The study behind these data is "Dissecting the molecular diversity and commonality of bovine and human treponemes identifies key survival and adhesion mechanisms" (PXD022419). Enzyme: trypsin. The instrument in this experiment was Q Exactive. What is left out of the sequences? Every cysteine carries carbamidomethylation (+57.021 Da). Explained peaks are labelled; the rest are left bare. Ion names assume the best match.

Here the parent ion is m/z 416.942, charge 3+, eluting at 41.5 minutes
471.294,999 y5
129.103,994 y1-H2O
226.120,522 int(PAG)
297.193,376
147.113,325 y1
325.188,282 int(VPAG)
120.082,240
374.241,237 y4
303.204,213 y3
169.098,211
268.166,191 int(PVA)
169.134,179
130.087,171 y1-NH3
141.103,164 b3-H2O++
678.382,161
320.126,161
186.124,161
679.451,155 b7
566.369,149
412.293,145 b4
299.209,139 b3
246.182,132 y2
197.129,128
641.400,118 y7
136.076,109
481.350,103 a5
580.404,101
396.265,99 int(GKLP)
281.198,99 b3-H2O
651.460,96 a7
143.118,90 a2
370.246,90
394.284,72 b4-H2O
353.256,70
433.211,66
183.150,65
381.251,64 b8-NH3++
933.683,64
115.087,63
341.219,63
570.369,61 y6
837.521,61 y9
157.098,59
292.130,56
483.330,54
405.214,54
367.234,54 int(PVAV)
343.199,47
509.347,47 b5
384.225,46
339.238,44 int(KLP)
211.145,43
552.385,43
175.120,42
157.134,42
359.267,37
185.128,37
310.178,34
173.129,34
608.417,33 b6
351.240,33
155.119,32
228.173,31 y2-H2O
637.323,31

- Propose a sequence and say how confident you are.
  - IGKLPVAVPAGVK	0.99

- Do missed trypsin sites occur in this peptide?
  1, namely after K3.

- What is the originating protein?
  Large ribosomal subunit protein uL6 (rplF, A0AA87NUQ8, Treponema medium), residues 4 to 16.